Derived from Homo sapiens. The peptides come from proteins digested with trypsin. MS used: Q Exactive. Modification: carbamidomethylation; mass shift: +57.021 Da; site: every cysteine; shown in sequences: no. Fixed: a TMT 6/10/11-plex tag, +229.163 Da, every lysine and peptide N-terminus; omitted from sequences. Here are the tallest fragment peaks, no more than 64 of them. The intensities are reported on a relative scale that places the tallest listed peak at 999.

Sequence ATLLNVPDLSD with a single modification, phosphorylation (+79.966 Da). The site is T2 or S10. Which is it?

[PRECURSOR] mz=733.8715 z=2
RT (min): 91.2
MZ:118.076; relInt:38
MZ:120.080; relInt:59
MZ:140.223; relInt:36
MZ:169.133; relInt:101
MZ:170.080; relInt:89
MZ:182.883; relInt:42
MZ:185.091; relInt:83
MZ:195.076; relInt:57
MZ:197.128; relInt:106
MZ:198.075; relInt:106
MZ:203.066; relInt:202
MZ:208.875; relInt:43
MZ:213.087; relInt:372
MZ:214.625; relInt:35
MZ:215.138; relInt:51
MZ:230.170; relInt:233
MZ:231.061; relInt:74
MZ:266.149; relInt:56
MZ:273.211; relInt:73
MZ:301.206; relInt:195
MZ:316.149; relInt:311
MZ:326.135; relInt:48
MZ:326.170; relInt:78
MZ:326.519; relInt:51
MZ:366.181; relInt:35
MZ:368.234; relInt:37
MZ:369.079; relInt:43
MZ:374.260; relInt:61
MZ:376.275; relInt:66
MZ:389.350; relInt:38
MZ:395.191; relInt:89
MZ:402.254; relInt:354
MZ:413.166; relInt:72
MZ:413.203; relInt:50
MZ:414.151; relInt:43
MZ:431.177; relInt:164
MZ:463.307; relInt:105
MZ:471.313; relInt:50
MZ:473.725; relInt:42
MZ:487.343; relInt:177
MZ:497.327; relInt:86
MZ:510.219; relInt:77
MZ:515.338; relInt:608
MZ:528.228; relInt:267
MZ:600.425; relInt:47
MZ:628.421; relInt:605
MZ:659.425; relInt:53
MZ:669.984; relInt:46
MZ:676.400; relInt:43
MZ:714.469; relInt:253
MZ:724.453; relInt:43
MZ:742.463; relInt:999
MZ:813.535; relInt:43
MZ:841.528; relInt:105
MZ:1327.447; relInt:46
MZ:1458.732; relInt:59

The site is S10: ATLLNVPDLS[+79.9663]D. The assignment to S10 agrees with b3 at 515.338, b4 at 628.421 and b5 at 742.463, while the assignment to T2 does not.

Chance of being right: 99%
Fragment assignments:
int. VP-CO 169.133
int. PD-CO 185.091
int. VP 197.128
y2-H3PO4 203.066
int. PD 213.087
int. TL 215.138
cleaved tag 230.170
a1 273.211
b1 301.206
y3-H3PO4 316.149
int. PDL 326.170
a2 374.260
b2 402.254
y4-H3PO4 431.177
a3 487.343
b3-H2O 497.327
b3 515.338
y5-H3PO4 528.228
a4 600.425
b4 628.421
a5 714.469
b5-H2O 724.453
b5 742.463
a6 813.535
b6 841.528